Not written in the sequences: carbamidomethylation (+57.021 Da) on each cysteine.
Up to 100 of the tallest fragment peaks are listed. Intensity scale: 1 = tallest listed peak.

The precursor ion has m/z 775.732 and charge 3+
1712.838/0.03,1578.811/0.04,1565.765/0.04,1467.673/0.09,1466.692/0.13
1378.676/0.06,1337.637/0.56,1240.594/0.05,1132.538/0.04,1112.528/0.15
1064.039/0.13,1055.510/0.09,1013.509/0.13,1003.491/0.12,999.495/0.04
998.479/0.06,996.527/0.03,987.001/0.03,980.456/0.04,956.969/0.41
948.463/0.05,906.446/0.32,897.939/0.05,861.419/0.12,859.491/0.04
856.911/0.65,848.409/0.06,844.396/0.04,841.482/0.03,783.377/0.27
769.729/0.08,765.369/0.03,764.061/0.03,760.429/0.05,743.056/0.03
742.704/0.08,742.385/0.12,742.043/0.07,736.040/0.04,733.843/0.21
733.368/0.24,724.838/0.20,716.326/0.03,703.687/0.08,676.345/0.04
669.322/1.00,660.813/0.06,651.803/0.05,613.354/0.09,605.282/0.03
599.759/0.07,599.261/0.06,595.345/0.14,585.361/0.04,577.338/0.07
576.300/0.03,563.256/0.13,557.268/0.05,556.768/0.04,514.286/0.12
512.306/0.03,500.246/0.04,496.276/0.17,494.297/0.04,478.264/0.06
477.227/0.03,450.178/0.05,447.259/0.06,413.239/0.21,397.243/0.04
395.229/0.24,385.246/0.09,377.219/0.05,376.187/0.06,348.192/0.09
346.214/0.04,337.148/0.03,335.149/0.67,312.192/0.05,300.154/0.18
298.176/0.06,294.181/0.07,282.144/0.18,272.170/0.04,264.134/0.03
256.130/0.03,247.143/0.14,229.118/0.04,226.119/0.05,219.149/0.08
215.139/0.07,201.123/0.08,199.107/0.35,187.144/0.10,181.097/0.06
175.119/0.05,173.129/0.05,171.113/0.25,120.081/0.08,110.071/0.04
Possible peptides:
1. TPTLTVFVEPQGGHQGILDCR: 0.90
PTMs: only the fixed ones | Matched intensity: 86% | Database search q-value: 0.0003 | Measured neutral mass: 2324.174 Da
Fragment matches: 110.071 H immonium; 120.081 F immonium; 171.113 a2; 173.129 int. TV-CO; 175.119 y1; 181.097 b2-H2O; 187.144 int. TL-CO; 199.107 b2; 201.123 int. TV; 215.139 int. TL; 219.149 int. VF-CO; 226.119 int. PQ; 229.118 int. VE; 247.143 int. VF; 282.144 b3-H2O; 294.181 int. PTL-H2O; 300.154 b3; 312.192 int. PTL; 335.149 y2; 346.214 int. VFV; 348.192 int. TVF; 376.187 int. FVE; 385.246 a4; 395.229 b4-H2O; 413.239 b4; 447.259 int. TVFV; 450.178 y3; 496.276 b5-H2O; 512.306 int. PTLTV; 514.286 b5; 556.768 y10(2+); 557.268 y10(2+) M+1; 563.256 y4; 585.361 a6; 595.345 b6-H2O; 605.282 int. PQGGHQ; 613.354 b6; 660.813 y12-NH3(2+); 669.322 y12(2+); 676.345 y5; 724.838 y13-H2O(2+); 733.368 y6; 733.843 y13(2+); 742.043 y20(3+); 760.429 b7; 769.729 precursor-H2O(3+); 783.377 y14(2+); 841.482 b8-H2O; 844.396 y7-NH3; 848.409 y15-NH3(2+); 856.911 y15(2+); 859.491 b8; 861.419 y7; 897.939 y16-NH3(2+); 906.446 y16(2+); 948.463 y17-NH3(2+); 956.969 y17(2+); 987.001 b19-H2O(2+); 998.479 y8; 1013.509 y18(2+); 1055.510 y9; 1064.039 y19(2+); 1112.528 y10; 1240.594 y11; 1337.637 y12; 1466.692 y13; 1565.765 y14; 1712.838 y15

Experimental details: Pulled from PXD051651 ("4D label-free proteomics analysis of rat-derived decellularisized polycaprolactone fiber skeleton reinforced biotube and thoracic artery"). The material is from Rattus norvegicus. Decellularized scaffolds trypsin-digested; peptides separated on EASY-nLC 1000 nano-UHPLC, NSI ionization, analysed label-free (4D) on Orbitrap Exploris 480. The sample: material: decellularized polycaprolactone fiber reinforced biotube. Protein digestion was performed with trypsin. Ions fragmented via HCD.